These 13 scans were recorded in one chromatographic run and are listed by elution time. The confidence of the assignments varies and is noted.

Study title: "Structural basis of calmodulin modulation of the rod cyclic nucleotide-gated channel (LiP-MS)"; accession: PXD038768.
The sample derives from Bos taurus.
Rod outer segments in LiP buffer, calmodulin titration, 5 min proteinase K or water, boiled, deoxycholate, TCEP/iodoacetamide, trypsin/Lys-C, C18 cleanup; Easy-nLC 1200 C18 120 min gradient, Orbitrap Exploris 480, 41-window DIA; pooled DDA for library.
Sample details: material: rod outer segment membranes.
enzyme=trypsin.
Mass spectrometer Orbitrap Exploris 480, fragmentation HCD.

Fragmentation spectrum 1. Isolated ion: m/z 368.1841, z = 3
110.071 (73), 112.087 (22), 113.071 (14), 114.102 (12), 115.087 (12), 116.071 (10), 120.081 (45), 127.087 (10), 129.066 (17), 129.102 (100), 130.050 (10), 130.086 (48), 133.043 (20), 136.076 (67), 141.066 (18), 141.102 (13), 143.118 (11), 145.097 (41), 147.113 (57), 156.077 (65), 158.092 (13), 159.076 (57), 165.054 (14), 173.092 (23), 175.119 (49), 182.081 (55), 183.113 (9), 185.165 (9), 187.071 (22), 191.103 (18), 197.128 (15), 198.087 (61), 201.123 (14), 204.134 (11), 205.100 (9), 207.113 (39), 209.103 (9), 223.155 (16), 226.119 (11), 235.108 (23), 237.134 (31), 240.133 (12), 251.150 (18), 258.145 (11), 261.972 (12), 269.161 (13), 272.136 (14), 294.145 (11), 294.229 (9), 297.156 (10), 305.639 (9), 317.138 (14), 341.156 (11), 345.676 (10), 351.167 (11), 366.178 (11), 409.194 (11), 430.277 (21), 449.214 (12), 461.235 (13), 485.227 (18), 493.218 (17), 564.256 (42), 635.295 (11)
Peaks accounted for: 147.113 [y1 +K], 272.136 [b2 +RD], 409.194 [b3 +H], 205.100 [b3^2], 305.639 [b5^2 +SN], 341.156 [b6^2 +A], 129.102 [y1-H2O], 130.086 [y1-NH3], 110.071 [imm H], 112.087 [imm R-NH3], 120.081 [imm F]
Call: RDHSNAQFK
Confidence: about even, 50%

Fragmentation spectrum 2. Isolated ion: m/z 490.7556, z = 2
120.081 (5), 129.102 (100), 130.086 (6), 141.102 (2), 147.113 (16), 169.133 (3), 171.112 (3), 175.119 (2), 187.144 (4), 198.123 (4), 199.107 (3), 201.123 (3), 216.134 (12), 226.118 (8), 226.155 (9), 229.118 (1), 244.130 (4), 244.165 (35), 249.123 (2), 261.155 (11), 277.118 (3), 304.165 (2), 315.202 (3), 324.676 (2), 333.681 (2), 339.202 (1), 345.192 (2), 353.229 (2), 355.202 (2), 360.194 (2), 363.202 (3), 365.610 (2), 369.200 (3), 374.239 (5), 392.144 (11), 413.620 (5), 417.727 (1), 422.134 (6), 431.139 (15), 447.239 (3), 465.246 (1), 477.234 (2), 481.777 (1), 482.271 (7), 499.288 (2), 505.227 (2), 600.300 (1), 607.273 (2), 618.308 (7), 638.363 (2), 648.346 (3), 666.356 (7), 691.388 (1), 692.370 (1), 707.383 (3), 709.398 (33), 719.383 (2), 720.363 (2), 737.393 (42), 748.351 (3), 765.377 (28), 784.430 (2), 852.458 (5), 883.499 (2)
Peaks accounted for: 147.113 [y1 +K], 261.155 [y2 +N], 374.239 [y3 +L], 618.308 [y5 +ED], 765.377 [y6 +F], 447.239 [y7^2 +K], 216.134 [b2 +SK], 363.202 [b3 +F], 607.273 [b5 +ED], 129.102 [y1-H2O], 130.086 [y1-NH3], 244.130 [y2-NH3], 600.300 [y5-H2O], 748.351 [y6-NH3], 198.123 [b2-H2O], 199.107 [b2-NH3], 345.192 [b3-H2O], 392.144 [internal FED], 505.227 [internal FEDL], 120.081 [imm F]
Call: SKFEDLNK
Confidence: almost certain, 99%

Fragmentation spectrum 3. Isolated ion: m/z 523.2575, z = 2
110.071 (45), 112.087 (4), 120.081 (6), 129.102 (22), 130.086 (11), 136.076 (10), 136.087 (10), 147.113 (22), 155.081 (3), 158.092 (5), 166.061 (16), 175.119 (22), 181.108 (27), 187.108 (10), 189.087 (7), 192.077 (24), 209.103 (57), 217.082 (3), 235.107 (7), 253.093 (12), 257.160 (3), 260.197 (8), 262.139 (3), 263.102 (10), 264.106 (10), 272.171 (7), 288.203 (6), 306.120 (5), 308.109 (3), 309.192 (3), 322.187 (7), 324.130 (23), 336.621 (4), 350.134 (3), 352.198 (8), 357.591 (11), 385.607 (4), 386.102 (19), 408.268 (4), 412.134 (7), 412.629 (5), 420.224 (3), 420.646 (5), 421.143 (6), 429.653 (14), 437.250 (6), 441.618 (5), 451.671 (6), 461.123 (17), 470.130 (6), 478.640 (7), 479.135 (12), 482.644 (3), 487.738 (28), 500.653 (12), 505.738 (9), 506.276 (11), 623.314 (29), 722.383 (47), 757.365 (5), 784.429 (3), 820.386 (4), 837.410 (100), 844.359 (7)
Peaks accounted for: 175.119 [y1 +R], 437.250 [y3 +YV], 623.314 [y5 +GE], 722.383 [y6 +V], 837.410 [y7 +D], 487.738 [y8^2 +H], 209.103 [b2 +AH], 324.130 [b3 +D], 158.092 [y1-NH3], 257.160 [y2-NH3], 420.224 [y3-NH3], 820.386 [y7-NH3], 306.120 [b3-H2O], 181.108 [a2], 253.093 [internal HD], 350.134 [internal GEY], 110.071 [imm H], 112.087 [imm R-NH3], 136.076 [imm Y]
Call: AHDVGEYVR
Confidence: almost certain, 99%

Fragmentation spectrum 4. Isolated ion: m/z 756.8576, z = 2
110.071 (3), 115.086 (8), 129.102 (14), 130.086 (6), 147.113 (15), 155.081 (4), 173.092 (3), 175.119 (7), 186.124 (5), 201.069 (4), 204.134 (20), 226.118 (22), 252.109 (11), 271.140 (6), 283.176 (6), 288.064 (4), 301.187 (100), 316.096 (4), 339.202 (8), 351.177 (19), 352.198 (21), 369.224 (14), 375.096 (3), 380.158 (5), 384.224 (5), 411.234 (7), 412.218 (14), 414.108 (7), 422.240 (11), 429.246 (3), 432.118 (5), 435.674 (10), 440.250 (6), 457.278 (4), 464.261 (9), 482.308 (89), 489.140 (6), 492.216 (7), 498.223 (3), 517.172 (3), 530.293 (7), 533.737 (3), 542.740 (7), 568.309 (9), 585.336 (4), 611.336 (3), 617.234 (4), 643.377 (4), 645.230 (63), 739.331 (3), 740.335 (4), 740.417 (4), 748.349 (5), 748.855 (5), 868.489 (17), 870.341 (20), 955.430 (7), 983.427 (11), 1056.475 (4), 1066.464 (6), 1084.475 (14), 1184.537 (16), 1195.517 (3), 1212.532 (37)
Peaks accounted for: 147.113 [y1 +K], 204.134 [y2 +G], 301.187 [y3 +P], 429.246 [y4 +Q], 530.293 [y5 +T], 643.377 [y6 +L], 868.489 [y8 +PQ], 316.096 [b3 +M[Oxidation]AD[Dehydrated]], 517.172 [b6 +SGG], 645.230 [b7 +Q], 870.341 [b9 +PQ], 983.427 [b10 +L], 1084.475 [b11 +T], 1212.532 [b12 +Q], 129.102 [y1-H2O], 130.086 [y1-NH3], 186.124 [y2-H2O], 283.176 [y3-H2O], 411.234 [y4-H2O], 412.218 [y4-NH3], 155.081 [b2-CH4SO], 201.069 [b2-H2O], 1066.464 [b11-H2O], 617.234 [a7], 955.430 [a10], 1056.475 [a11], 1184.537 [a12], 748.349 [precursor-NH3^2], 226.118 [internal QP], 339.202 [internal PQL], 440.250 [internal PQLT], 568.309 [internal PQLTQ], 748.855 [precursor-NH3^2 isotope]
Call: M[Oxidation]AD[Dehydrated]SGGQPQLTQPGK
Confidence: about even, 60%
Could also be: M[Oxidation]ADS[Dehydrated]GGQPQLTQPGK (less likely, 15%)

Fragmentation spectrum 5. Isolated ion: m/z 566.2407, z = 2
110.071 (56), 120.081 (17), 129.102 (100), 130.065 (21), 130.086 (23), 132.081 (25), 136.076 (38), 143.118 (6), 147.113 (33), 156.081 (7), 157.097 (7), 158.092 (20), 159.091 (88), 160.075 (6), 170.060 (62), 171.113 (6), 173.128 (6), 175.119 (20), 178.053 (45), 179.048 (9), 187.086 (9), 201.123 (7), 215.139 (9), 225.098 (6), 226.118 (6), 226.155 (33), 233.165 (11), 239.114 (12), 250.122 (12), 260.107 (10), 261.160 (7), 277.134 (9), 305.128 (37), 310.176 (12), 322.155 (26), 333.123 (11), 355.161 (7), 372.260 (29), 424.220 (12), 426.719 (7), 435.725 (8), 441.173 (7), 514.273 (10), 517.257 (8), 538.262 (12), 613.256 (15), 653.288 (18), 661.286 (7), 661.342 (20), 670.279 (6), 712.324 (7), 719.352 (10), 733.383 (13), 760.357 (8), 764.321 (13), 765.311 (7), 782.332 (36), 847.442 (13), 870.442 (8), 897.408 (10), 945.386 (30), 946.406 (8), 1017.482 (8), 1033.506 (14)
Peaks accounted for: 147.113 [y1 +K], 310.176 [y2 +Y], 424.220 [y3 +N], 538.262 [y4 +N], 653.288 [y5 +D], 782.332 [y6 +E], 945.386 [y7 +Y], 129.102 [y1-H2O], 130.086 [y1-NH3], 764.321 [y6-H2O], 765.311 [y6-NH3], 322.155 [a2], 136.076 [imm Y], 159.091 [imm W]
Call: WYEDNNYK
Confidence: almost certain, 99%

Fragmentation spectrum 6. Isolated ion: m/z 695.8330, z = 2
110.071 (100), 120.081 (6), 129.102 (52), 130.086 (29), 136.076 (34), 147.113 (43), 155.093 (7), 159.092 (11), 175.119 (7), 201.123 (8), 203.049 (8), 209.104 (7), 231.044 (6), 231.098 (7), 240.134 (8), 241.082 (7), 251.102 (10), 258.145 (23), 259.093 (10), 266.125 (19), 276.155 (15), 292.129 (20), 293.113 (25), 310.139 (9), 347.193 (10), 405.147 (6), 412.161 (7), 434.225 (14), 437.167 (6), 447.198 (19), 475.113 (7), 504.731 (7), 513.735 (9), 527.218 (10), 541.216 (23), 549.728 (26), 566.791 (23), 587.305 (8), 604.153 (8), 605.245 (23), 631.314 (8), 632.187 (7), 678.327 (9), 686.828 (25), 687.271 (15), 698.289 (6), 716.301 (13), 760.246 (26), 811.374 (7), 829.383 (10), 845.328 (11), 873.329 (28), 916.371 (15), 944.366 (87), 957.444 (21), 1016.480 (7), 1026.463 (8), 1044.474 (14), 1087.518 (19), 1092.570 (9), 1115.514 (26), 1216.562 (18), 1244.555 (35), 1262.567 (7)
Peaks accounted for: 147.113 [y1 +K], 276.155 [y2 +E], 347.193 [y3 +A], 434.225 [y4 +S], 566.791 [y9^2], 631.314 [y10^2 +E], 259.093 [b2 +EE], 716.301 [b5 +WRD], 829.383 [b6 +L], 957.444 [b7 +Q], 1044.474 [b8 +S], 1115.514 [b9 +A], 1244.555 [b10 +E], 129.102 [y1-H2O], 130.086 [y1-NH3], 258.145 [y2-H2O], 241.082 [b2-H2O], 698.289 [b5-H2O], 811.374 [b6-H2O], 1026.463 [b8-H2O], 513.735 [b8-H2O^2], 231.098 [a2], 1016.480 [a8], 1087.518 [a9], 1216.562 [a10], 686.828 [precursor-H2O^2], 159.092 [imm W]
Call: EEWRDLQSAEK
Confidence: almost certain, 99%

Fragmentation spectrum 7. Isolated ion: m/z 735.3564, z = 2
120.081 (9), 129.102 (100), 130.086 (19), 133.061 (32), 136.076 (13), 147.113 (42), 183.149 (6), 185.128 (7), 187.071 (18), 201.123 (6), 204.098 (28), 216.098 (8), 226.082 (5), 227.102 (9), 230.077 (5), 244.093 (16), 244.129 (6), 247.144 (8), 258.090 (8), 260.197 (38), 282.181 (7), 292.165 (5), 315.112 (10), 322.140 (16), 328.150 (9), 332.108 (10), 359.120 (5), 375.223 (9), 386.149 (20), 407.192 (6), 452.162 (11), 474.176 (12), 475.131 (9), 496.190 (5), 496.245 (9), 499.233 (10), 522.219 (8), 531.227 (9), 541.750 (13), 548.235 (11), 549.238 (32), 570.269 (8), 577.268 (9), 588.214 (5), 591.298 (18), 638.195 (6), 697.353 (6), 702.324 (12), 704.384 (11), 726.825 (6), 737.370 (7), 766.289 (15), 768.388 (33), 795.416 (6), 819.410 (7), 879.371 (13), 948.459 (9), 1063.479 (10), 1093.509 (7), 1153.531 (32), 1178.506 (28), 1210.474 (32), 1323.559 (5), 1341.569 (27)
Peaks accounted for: 133.061 [y1 +N], 204.098 [y2 +A], 702.324 [y7], 244.093 [b2 +NE], 359.120 [b3 +D], 697.353 [b6 +KPI], 768.388 [b7 +A], 541.750 [b10^2 +PC[Carbamidomethyl]G], 1153.531 [b11 +A], 577.268 [b11^2], 187.071 [y2-NH3], 226.082 [b2-H2O], 216.098 [a2], 282.181 [internal PIA], 315.112 [internal PC[Carbamidomethyl]G], 386.149 [internal APC[Carbamidomethyl]G], 499.233 [internal PC[Carbamidomethyl]GAI], 570.269 [internal PC[Carbamidomethyl]GAIA]
Call: NEDKPIAPC[Carbamidomethyl]GAIAN
Confidence: almost certain, 99%

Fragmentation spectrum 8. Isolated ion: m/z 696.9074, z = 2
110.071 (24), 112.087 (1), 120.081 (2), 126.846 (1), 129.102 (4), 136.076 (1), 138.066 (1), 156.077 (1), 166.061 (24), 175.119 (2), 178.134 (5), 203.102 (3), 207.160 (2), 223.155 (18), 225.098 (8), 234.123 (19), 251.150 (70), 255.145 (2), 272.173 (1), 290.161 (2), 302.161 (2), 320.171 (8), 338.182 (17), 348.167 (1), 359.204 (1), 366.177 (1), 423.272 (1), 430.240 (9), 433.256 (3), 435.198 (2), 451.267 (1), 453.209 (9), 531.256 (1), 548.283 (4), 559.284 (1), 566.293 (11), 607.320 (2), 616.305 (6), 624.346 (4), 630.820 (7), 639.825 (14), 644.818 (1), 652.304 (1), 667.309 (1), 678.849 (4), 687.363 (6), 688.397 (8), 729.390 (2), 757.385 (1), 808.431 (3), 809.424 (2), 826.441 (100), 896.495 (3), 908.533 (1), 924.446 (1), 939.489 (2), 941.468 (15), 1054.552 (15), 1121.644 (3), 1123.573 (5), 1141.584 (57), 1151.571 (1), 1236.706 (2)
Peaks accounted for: 175.119 [y1 +R], 272.173 [y2 +P], 896.495 [y8], 1236.706 [y11 +LNI], 908.533 [b8], 1121.644 [b10 +VN], 255.145 [y2-NH3], 688.397 [precursor-NH3^2], 112.087 [imm R-NH3]
Call: RLNIPVSQVNPR
Confidence: more likely than not, 65%

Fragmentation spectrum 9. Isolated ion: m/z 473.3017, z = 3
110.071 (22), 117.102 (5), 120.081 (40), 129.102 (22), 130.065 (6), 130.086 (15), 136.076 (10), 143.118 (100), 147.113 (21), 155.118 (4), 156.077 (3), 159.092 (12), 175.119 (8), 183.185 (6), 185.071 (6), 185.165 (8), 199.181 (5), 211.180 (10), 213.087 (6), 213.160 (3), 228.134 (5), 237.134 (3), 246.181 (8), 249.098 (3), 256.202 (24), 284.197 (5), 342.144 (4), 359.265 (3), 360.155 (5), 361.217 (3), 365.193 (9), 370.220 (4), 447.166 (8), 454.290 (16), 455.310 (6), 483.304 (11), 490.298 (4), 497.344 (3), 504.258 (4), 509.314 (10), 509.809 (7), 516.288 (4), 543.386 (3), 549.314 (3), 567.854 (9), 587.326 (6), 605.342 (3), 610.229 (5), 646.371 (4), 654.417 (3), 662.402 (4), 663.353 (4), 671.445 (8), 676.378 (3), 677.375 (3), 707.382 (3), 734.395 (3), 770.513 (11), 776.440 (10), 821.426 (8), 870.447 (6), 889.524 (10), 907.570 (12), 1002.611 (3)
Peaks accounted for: 147.113 [y1 +K], 246.181 [y2 +V], 359.265 [y3 +L], 543.386 [y5 +AL], 671.445 [y6 +Q], 770.513 [y7 +V], 907.570 [y8 +H], 454.290 [y8^2], 567.854 [y10^2 +VQ], 284.197 [b2 +[Carbamidomethyl]-LI], 129.102 [y1-H2O], 130.086 [y1-NH3], 654.417 [y6-NH3], 509.809 [y9-NH3^2], 143.118 [a1], 256.202 [a2], 185.165 [internal IV-CO], 213.160 [internal IV], 228.134 [internal VQ], 237.134 [internal HV], 365.193 [internal VQH], 110.071 [imm H]
Call: [Carbamidomethyl]-LIVQHVQALLVK
Confidence: more likely than not, 70%

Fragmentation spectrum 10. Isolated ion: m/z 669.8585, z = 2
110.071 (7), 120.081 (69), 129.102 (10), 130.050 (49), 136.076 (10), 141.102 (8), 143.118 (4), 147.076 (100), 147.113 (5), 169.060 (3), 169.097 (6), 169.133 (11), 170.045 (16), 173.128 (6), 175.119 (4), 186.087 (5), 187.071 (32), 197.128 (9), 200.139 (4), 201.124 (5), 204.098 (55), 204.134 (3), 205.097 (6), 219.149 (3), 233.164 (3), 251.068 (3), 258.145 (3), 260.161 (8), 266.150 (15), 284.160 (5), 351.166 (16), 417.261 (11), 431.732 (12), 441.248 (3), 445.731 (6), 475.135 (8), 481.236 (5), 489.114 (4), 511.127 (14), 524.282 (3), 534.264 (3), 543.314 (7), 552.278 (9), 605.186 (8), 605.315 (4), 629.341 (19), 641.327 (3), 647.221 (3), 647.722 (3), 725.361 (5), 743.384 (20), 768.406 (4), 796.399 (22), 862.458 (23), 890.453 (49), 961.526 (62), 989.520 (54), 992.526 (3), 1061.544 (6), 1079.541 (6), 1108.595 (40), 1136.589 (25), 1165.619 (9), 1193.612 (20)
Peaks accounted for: 147.076 [y1 +Q], 260.161 [y2 +L], 543.314 [y5 +PVS], 169.097 [b2 +AP], 266.150 [b3 +P], 481.236 [b6 +AGS], 552.278 [b7 +A], 796.399 [b9 +PF], 992.526 [b11 +PV], 130.050 [y1-NH3], 534.264 [b7-H2O], 1061.544 [b12-H2O], 141.102 [a2], 524.282 [a7], 768.406 [a9], 284.160 [internal PVS], 441.248 [internal PFPV], 120.081 [imm F]
Call: APPAGSAPFPVSLQ
Confidence: almost certain, 99%

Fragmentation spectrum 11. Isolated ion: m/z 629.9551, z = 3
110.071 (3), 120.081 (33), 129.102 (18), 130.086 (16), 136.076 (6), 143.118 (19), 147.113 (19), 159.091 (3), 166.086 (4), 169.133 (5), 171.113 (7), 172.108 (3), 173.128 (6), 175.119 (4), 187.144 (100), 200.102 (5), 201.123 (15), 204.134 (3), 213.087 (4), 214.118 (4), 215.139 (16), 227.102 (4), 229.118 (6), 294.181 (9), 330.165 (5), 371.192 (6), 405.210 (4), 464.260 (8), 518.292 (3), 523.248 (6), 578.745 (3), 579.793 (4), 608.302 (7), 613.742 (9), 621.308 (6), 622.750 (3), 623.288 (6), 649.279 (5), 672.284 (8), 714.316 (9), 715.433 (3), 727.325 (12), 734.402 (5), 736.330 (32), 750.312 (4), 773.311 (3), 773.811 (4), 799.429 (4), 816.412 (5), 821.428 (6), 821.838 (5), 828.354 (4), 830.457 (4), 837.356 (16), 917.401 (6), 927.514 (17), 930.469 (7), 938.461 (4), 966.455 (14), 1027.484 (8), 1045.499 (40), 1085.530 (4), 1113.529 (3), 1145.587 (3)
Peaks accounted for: 147.113 [y1 +K], 518.292 [y5], 623.288 [y10^2], 736.330 [y12^2 +PE], 837.356 [y14^2 +SD], 215.139 [b2 +TL], 129.102 [y1-H2O], 130.086 [y1-NH3], 727.325 [y12-H2O^2], 828.354 [y14-H2O^2], 187.144 [a2], 173.128 [internal LS-CO], 201.123 [internal LS], 213.087 [internal DP], 214.118 [internal NV], 227.102 [internal PE], 120.081 [imm F], 159.091 [imm W]
Call: TLSDPELFNEWTGNVK + a potassium ion in place of a proton (+37.956 Da) (site open)
Confidence: less likely, 35%

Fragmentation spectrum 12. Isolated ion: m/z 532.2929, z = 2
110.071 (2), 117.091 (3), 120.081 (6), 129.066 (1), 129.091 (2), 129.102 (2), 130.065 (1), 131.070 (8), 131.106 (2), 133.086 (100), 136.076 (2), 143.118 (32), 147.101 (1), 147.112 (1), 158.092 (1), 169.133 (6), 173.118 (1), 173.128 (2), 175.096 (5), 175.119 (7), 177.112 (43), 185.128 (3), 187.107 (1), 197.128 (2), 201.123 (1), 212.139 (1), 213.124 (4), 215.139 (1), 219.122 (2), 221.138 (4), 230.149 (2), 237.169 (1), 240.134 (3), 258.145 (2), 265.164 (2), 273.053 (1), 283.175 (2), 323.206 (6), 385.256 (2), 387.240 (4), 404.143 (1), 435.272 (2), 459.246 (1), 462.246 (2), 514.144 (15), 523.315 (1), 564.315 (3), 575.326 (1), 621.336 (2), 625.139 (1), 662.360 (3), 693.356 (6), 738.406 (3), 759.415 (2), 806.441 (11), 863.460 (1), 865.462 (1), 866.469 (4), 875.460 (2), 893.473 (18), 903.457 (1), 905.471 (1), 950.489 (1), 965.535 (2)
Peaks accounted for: 175.119 [y1 +R], 435.272 [y3 +FI], 564.315 [y4 +E], 693.356 [y5 +E], 806.441 [y6 +L], 893.473 [y7 +S], 258.145 [b2 +[Carbamidomethyl]-LS], 158.092 [y1-NH3], 875.460 [y7-H2O], 240.134 [b2-H2O], 143.118 [a1], 230.149 [a2], 120.081 [imm F]
Call: [Carbamidomethyl]-LSLEEFIR
Confidence: about even, 40%

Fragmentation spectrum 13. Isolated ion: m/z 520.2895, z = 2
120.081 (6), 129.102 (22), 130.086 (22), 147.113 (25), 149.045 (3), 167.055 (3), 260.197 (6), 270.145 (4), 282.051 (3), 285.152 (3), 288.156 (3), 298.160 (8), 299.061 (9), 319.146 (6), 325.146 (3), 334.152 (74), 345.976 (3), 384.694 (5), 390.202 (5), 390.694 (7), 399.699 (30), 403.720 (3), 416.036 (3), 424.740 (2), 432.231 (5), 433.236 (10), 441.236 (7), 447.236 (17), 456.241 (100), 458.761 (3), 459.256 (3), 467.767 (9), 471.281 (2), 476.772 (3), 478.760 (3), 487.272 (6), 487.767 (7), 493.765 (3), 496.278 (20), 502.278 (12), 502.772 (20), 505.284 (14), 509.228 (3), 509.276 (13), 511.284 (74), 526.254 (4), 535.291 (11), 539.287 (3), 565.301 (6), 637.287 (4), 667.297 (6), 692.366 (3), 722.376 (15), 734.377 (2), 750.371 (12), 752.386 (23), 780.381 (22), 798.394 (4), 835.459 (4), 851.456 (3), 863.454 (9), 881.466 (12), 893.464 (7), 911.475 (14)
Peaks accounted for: 147.113 [y1 +K], 260.197 [y2 +I], 526.254 [y4 +D[Cation:Ca]L], 476.772 [y8^2], 288.156 [b3 +SSL], 667.297 [b6 +LLD[Cation:Ca]], 780.381 [b7 +L], 893.464 [b8 +I], 129.102 [y1-H2O], 130.086 [y1-NH3], 509.228 [y4-NH3], 424.740 [y7-NH3^2], 467.767 [y8-H2O^2], 270.145 [b3-H2O], 752.386 [a7], 511.284 [precursor-H2O^2]
Call: SSLLLDLIK plus a calcium ion in place of two protons (+37.947 Da), site not determined
Confidence: highly likely, 90%